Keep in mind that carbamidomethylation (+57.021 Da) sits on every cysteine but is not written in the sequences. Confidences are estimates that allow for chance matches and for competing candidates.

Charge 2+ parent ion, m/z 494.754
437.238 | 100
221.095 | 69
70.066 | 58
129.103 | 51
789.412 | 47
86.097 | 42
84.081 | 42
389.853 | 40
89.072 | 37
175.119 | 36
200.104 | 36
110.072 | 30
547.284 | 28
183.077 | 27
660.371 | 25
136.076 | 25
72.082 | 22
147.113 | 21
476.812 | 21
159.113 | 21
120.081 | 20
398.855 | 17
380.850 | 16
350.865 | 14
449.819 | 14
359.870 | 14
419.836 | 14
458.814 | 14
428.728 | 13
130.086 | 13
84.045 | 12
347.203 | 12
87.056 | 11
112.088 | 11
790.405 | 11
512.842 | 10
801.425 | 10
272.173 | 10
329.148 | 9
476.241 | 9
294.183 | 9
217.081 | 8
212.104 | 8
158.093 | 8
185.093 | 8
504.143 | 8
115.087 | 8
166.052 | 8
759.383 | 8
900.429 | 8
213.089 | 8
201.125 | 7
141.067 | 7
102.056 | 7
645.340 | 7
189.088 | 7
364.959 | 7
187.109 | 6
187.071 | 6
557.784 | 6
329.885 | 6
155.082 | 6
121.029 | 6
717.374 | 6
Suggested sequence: AQELAEATR, probability 0.99
Theoretical neutral mass: 987.4985 Da; Explained intensity: 26%; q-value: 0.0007; Protein: Eukaryotic translation initiation factor 3 subunit A (RPG1, P38249); Residues: 847-855; Measured neutral mass: 987.493 Da
Matched peaks:
437.238 | 100 "?"
221.095 | 69 "?"
70.066 | 58 "?"
129.103 | 51 "?"
789.412 | 47 "y7"
86.097 | 42 "imm. L/I"
84.081 | 42 "?"
389.853 | 40 "?"
89.072 | 37 "?"
175.119 | 36 "y1"
200.104 | 36 "b2"
110.072 | 30 "?"
547.284 | 28 "y5"
183.077 | 27 "b2-NH3"
660.371 | 25 "y6"
136.076 | 25 "?"
72.082 | 22 "?"
147.113 | 21 "?"
476.812 | 21 "?"
159.113 | 21 "?"
120.081 | 20 "?"
398.855 | 17 "?"
380.850 | 16 "?"
350.865 | 14 "?"
449.819 | 14 "?"
359.870 | 14 "?"
419.836 | 14 "?"
458.814 | 14 "?"
428.728 | 13 "?"
130.086 | 13 "?"
84.045 | 12 "imm. E-H2O"
347.203 | 12 "y3"
87.056 | 11 "?"
112.088 | 11 "imm. R-NH3"
790.405 | 11 "?"
512.842 | 10 "?"
801.425 | 10 "?"
272.173 | 10 "?"
329.148 | 9 "b3"
476.241 | 9 "y4"
294.183 | 9 "?"
217.081 | 8 "?"
212.104 | 8 "?"
158.093 | 8 "y1-NH3"
185.093 | 8 "?"
504.143 | 8 "?"
115.087 | 8 "?"
166.052 | 8 "?"
759.383 | 8 "?"
900.429 | 8 "y8-NH3"
213.089 | 8 "?"
201.125 | 7 "?"
141.067 | 7 "?"
102.056 | 7 "imm. E"
645.340 | 7 "?"
189.088 | 7 "?"
364.959 | 7 "?"
187.109 | 6 "?"
187.071 | 6 "?"
557.784 | 6 "?"
329.885 | 6 "?"
155.082 | 6 "?"
121.029 | 6 "?"
717.374 | 6 "?"

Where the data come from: Sample origin: Saccharomyces cerevisiae. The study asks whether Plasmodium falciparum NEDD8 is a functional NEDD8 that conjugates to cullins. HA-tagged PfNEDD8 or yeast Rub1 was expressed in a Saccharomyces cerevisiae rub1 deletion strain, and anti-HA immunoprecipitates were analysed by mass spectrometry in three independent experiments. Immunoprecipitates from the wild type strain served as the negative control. The digestion used trypsin. Peptides were fragmented with HCD and the spectra were recorded on Q Exactive HF.